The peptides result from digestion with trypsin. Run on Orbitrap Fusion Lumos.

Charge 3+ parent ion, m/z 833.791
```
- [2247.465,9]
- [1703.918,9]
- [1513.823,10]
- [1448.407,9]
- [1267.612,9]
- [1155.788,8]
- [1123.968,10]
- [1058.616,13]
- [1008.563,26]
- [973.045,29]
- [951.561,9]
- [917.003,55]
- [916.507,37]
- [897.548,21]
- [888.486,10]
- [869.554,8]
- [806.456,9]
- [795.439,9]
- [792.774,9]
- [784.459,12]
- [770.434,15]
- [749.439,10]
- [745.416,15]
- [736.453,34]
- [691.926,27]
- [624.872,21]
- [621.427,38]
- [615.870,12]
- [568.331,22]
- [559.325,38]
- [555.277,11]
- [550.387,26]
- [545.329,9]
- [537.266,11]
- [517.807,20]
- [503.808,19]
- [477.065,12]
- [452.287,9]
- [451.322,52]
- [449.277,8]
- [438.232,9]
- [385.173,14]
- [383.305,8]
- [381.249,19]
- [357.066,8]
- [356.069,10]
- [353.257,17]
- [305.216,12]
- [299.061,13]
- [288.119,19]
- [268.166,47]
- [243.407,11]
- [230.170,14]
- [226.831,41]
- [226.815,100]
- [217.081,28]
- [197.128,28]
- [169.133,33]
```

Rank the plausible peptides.
* TDAPVALYGNDK(tmtpro)DVDAVK(tmtpro) (0.99)

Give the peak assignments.
b(2): 217.081
internal-APV: 268.166
b(3): 288.119
intact tag: 305.216
internal-PVAL: 381.249
b(4): 385.173
y(1): 451.322
b(6)-H2O: 537.266
y(2): 550.387
b(6): 555.277
y(3): 621.427
y(7)(2+): 691.926
y(4): 736.453
y(8)(2+): 749.439
y(9)(2+): 806.456
y(11)(2+): 916.507
y(11)(2+) 13C: 917.003
y(12)(2+): 973.045
y(13)(2+): 1008.563

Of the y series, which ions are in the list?
y1, y2, y3, y4, y7, y8, y9, y11, y12 and y13.

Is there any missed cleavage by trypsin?
After K12; 1 in total.

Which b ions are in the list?
b2, b3, b4 and b6.